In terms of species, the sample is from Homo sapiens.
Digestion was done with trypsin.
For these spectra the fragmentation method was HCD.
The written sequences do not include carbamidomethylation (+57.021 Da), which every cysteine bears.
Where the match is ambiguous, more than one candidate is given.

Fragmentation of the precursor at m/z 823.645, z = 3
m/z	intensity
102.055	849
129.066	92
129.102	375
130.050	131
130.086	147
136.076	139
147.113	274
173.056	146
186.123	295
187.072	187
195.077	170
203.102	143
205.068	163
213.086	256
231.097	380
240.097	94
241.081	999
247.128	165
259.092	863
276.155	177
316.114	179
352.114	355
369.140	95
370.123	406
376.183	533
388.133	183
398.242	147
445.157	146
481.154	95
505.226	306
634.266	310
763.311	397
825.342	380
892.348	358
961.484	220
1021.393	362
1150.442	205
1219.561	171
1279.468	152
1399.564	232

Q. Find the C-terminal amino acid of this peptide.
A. K, lysine.

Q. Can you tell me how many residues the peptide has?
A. Residues: 21.

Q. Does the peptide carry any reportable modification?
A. No, none.

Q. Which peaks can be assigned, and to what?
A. 147.113 y1 +K; 376.183 y4 +GGD; 505.226 y5 +E; 634.266 y6 +E; 763.311 y7 +E; 892.348 y8 +E; 1021.393 y9 +E; 1150.442 y10 +E; 1279.468 y11 +E; 231.097 b2 +TE; 129.102 y1-H2O; 130.086 y1-NH3; 213.086 b2-H2O; 203.102 a2; 316.114 internal-EGE; 370.123 internal-EEE-H2O; 388.133 internal-EEE; 445.157 internal-EGEE; 102.055 imm(E)

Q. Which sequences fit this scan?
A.
1) TEGEEEQEEEEEEEEEEGGDK, 99%

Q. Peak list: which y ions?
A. y1, y4, y5, y6, y7, y8, y9, y10 and y11.

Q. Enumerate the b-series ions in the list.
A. b2.

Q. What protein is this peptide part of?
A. Protein canopy homolog 4 (CNPY4, Q8N129), residues 213 to 233.